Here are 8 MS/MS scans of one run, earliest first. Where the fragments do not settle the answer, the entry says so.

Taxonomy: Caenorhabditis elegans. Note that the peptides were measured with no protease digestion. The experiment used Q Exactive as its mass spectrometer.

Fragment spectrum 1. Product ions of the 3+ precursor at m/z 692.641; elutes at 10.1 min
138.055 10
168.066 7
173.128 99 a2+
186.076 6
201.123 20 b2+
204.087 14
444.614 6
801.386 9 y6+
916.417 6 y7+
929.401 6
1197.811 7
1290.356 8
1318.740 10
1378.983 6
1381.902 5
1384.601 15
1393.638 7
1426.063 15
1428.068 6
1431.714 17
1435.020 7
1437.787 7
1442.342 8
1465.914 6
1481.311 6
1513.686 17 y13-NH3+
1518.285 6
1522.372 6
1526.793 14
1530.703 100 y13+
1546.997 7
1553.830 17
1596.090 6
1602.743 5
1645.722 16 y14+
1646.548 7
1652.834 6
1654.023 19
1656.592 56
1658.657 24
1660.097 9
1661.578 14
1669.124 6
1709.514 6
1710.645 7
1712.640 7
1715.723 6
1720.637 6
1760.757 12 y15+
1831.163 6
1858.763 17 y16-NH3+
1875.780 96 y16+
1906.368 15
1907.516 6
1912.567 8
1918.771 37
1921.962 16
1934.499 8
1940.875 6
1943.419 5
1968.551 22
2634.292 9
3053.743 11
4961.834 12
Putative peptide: SIDDDPSDTTIDHTRHNH - high
Matched intensity: 41%
Backbone bonds with an ion: 6 of 17
Protein: Filaggrin-like (CELE_F40F8.5, H2L2A2)

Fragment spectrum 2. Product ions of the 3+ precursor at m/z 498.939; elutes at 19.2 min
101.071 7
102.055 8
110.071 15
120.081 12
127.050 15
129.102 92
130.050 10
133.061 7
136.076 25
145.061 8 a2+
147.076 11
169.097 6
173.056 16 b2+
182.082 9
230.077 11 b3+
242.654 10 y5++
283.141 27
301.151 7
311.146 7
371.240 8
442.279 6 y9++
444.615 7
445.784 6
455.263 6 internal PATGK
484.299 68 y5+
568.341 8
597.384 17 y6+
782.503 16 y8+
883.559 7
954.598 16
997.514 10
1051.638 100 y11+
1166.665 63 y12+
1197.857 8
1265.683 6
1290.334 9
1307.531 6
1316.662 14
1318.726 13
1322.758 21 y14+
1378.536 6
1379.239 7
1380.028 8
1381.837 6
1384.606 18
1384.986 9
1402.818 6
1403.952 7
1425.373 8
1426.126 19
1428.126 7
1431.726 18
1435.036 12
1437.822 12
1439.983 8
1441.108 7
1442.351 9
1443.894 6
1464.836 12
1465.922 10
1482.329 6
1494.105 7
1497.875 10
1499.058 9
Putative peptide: GDGVDPATGKLPGGRV-(amid) - very high
Matched intensity: 36%
Backbone bonds with an ion: 8 of 15
Protein: Uncharacterized protein (CELE_F15E6.10, Q4R130)

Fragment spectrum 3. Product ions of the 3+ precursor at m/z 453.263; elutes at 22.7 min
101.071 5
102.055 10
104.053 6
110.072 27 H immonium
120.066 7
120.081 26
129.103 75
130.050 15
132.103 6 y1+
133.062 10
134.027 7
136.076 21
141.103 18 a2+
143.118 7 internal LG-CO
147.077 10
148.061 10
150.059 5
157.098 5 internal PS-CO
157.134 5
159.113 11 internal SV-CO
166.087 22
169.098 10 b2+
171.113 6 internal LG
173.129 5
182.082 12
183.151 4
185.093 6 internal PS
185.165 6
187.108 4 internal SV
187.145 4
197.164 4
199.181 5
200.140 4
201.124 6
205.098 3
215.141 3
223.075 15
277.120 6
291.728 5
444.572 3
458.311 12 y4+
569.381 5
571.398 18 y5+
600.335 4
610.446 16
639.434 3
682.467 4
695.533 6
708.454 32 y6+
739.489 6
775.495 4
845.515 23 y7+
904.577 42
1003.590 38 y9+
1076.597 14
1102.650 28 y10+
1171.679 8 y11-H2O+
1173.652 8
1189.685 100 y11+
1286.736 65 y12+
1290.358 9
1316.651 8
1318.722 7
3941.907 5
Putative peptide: APSVSAHHLGLRL - very high
Matched intensity: 48%
Backbone bonds with an ion: 9 of 12
Protein: Secreted protein (nlp-70, Q4R173)

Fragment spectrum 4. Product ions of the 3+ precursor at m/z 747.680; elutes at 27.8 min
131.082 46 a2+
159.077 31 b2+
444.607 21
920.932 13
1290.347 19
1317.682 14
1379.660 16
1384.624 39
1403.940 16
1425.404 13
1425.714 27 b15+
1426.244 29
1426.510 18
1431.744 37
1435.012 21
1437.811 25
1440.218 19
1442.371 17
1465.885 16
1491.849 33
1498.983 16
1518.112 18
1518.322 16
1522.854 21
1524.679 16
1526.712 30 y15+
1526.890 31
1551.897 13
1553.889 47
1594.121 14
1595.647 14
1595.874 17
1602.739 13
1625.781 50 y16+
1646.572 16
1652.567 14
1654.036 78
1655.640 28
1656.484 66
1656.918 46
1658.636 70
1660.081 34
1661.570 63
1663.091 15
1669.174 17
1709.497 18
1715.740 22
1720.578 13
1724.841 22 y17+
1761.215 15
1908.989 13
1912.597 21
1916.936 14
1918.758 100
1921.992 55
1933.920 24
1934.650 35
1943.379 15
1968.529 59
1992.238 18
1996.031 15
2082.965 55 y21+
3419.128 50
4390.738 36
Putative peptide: SAGDADVVIEARSGPQAH(ox)EGAGM - low / SAGDADVVIEARSGPQAHEGAGM(ox) - very low / SAGDADVVIEARSGP(ox)QAHEGAGM - very low
Too few site-determining ions to place the modification firmly.

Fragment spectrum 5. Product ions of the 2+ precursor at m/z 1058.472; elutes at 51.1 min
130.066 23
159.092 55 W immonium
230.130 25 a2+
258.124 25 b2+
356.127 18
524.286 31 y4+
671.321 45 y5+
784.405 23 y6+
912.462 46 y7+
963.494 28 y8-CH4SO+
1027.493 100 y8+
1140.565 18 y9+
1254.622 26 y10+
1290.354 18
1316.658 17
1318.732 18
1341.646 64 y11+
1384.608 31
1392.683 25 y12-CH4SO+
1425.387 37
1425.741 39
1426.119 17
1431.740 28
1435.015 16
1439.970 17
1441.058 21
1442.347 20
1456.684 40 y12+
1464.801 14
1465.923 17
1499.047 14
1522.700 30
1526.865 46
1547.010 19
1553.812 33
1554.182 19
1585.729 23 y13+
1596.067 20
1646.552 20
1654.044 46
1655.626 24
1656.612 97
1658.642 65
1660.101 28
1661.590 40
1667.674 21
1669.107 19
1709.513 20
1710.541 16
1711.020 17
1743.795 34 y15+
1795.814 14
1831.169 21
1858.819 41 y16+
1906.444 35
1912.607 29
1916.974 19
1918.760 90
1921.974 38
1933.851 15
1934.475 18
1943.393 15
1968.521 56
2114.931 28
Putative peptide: WADGTEDSNIDQLM(ox)SRVY - very high
Matched intensity: 33%
Backbone bonds with an ion: 12 of 17
Protein: Neuropeptide-Like Protein (nlp-49, Q95YA3)

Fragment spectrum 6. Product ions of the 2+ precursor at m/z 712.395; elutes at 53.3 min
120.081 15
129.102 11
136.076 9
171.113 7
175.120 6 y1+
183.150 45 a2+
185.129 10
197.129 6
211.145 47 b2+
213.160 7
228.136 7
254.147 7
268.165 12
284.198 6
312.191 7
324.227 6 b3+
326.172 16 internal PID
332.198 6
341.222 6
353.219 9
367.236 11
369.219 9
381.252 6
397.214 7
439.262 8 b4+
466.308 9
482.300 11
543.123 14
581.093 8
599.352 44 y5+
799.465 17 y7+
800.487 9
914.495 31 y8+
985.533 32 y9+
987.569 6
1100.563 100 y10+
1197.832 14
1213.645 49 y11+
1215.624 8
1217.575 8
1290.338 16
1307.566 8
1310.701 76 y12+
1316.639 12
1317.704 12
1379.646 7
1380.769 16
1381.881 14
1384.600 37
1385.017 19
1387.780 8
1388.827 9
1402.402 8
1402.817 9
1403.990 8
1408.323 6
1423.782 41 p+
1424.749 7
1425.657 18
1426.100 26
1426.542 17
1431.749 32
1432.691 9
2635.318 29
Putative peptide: LPIDADSIPEVVR - very high
Matched intensity: 47%
Backbone bonds with an ion: 8 of 12
Protein: Vitellogenin-6 (vit-6, P18948)

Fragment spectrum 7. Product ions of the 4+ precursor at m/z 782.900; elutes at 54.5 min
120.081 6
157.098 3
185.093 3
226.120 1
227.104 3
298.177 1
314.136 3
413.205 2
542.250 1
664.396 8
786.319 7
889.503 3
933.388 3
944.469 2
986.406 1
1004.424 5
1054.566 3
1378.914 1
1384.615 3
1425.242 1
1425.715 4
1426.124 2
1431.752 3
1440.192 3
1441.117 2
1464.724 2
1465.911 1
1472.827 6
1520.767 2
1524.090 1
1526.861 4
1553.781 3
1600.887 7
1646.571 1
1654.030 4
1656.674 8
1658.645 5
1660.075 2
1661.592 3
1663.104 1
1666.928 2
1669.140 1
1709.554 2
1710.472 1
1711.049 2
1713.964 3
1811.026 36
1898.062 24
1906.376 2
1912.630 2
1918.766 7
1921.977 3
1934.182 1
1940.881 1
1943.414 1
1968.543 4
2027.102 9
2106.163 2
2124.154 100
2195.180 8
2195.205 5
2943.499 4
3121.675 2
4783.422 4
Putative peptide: none found

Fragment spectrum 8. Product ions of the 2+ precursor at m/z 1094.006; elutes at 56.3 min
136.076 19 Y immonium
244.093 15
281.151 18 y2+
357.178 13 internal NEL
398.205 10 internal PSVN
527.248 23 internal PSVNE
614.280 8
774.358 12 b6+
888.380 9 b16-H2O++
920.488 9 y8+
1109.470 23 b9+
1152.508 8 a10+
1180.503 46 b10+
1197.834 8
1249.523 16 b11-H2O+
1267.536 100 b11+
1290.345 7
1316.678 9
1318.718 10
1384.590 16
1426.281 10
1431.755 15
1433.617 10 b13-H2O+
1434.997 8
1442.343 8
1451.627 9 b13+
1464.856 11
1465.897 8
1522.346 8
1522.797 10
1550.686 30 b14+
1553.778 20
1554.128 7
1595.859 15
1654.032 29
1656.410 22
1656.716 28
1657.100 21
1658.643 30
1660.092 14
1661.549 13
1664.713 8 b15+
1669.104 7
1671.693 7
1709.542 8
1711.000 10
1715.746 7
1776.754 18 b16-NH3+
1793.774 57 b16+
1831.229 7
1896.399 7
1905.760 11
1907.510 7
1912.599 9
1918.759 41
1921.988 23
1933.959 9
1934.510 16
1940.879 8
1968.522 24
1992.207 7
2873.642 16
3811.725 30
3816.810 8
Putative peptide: SRNTWEDGYASPSVNELYV - very high
Matched intensity: 42%
Backbone bonds with an ion: 9 of 18
Protein: FMRFamide-like neuropeptides 5 (flp-5, O61466)